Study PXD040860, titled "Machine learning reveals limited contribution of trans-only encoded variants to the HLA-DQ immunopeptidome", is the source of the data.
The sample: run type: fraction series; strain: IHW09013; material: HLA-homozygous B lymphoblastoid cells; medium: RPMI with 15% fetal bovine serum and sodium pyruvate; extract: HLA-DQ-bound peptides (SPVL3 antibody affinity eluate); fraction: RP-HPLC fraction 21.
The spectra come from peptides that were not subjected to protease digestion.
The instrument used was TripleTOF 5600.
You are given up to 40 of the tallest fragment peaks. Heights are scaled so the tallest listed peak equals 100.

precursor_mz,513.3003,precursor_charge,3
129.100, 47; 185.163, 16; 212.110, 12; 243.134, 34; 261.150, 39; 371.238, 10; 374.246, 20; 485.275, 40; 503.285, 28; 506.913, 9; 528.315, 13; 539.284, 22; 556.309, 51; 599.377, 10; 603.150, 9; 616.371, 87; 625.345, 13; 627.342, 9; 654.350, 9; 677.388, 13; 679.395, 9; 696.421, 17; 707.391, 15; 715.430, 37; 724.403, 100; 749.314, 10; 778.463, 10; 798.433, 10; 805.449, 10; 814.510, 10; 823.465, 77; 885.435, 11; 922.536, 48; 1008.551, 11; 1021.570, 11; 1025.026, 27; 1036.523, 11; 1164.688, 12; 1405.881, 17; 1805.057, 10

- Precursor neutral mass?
  1536.879 Da, obtained as 3 × (m/z − 1.00728).

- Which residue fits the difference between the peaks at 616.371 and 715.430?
  A residue mass of 99.068, that of valine (V), matches the observed gap of 99.059.

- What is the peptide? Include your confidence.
  KAENIPAVVIEIKN, 0.90

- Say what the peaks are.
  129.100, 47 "?"; 185.163, 16 "?"; 212.110, 12 "?"; 243.134, 34 "y4-H2O++"; 261.150, 39 "y2"; 371.238, 10 "?"; 374.246, 20 "y3"; 485.275, 40 "y4-H2O"; 503.285, 28 "y4"; 506.913, 9 "?"; 528.315, 13 "a5"; 539.284, 22 "b5-NH3"; 556.309, 51 "b5"; 599.377, 10 "?"; 603.150, 9 "?"; 616.371, 87 "y5"; 625.345, 13 "?"; 627.342, 9 "?"; 654.350, 9 "?"; 677.388, 13 "?"; 679.395, 9 "?"; 696.421, 17 "y13-H2O++"; 707.391, 15 "b7-NH3"; 715.430, 37 "y6"; 724.403, 100 "b7"; 749.314, 10 "?"; 778.463, 10 "?"; 798.433, 10 "?"; 805.449, 10 "b8-H2O"; 814.510, 10 "y7"; 823.465, 77 "b8"; 885.435, 11 "?"; 922.536, 48 "b9"; 1008.551, 11 "?"; 1021.570, 11 "?"; 1025.026, 27 "?"; 1036.523, 11 "?"; 1164.688, 12 "b11"; 1405.881, 17 "b13"; 1805.057, 10 "?"

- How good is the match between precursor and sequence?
  The error is -5.5 ppm, given a calculated m/z of 513.3031.

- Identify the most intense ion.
  m/z 724.403 = b7; the first 7 residues (KAENIPA), charge 1+.